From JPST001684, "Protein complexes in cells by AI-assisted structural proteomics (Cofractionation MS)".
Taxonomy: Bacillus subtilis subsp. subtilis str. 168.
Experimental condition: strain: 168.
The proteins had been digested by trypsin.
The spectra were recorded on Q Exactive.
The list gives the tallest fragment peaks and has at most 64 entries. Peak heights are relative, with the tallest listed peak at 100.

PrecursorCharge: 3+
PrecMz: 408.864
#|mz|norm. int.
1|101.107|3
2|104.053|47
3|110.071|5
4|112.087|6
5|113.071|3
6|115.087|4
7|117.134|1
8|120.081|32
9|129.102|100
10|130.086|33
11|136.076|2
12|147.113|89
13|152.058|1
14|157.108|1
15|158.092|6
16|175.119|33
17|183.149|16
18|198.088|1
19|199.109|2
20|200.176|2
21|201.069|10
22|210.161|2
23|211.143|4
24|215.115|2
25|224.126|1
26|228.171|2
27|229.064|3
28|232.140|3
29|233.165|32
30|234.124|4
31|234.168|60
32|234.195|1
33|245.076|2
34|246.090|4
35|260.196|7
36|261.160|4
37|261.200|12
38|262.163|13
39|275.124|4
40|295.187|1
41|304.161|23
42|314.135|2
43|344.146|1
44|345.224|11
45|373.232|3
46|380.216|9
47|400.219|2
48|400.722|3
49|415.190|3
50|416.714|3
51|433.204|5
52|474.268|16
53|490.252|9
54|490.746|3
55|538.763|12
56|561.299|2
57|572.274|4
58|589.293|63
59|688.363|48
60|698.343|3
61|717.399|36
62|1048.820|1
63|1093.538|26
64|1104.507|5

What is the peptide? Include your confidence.
1. MNFDKREER (0.98)

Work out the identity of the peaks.
- K immonium, 101.107
- M immonium, 104.053
- R-NH3 immonium, 112.087
- F immonium, 120.081
- y1-H2O, 157.108
- y1-NH3, 158.092
- y1, 175.119
- b2-NH3, 229.064
- b2, 246.090
- y2, 304.161
- y3-H2O, 415.190
- y6^2, 416.714
- y3, 433.204
- y7^2, 490.252
- y8-NH3^2, 538.763
- y4-NH3, 572.274
- y5, 717.399
- y8, 1093.538

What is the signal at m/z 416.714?
The signal at m/z 416.714 is annotated y6^2: the last 6 residues (DKREER), charge 2+.

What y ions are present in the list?
y1, y2, y3, y5, y6, y7 and y8.